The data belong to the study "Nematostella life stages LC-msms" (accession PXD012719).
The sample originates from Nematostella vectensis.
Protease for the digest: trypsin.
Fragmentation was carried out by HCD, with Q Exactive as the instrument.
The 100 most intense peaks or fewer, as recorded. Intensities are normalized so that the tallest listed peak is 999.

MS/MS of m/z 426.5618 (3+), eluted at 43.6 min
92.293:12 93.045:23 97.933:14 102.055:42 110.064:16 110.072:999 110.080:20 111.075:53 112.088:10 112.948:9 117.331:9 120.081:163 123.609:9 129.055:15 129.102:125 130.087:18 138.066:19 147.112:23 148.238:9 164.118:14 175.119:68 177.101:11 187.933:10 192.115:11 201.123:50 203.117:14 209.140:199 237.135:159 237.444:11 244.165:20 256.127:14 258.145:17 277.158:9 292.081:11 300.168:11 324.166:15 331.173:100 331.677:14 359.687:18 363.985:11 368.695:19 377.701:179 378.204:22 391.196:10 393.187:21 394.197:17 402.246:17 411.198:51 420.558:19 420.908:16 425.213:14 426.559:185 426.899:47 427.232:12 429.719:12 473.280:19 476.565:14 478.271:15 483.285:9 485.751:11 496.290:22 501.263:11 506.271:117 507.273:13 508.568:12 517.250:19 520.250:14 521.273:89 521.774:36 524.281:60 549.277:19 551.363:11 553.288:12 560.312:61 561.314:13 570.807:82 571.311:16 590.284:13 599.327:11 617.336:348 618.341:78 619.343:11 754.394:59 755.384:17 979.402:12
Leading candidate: HVSSIHGSAINR [99%]
Modified residues: none | Theoretical neutral mass: 1276.6636 Da | Mass error: -0.0 ppm | Share of listed intensity explained: 78% | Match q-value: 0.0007 | Protein: Phytanoyl-CoA dioxygenase (NEMVEDRAFT_v1g238707, A7RJA0) | Neutral mass: 1276.664 Da | Termini: one end was not made by the enzyme
Ion assignments: 175.119 y1, 402.246 y3, 473.280 y4, 560.312 y5, 617.336 y6, 754.394 y7, 377.701 y7^2+, 521.273 y10^2+, 570.807 y11^2+, 237.135 b2, 324.166 b3, 411.198 b4, 524.281 b5, 331.173 b6^2+, 359.687 b7^2+, 599.327 y6-H2O, 300.168 y6-H2O^2+, 368.695 y7-H2O^2+, 110.064 b2-H2O^2+, 393.187 b4-H2O, 506.271 b5-H2O, 394.197 b8-H2O^2+, 209.140 a2, 496.290 a5, 420.558 prec-H2O^3+, 426.559 prec^3+, 201.123 int. SI, 425.213 int. SSIH, 110.072 immonium H, 112.088 immonium R-NH3, 111.075 immonium H M+1, 331.677 b6^2+ M+1, 378.204 y7^2+ M+1, 507.273 b5-H2O M+1, 521.774 y10^2+ M+1, 561.314 y5 M+1, 571.311 y11^2+ M+1, 618.341 y6 M+1, 619.343 y6 M+2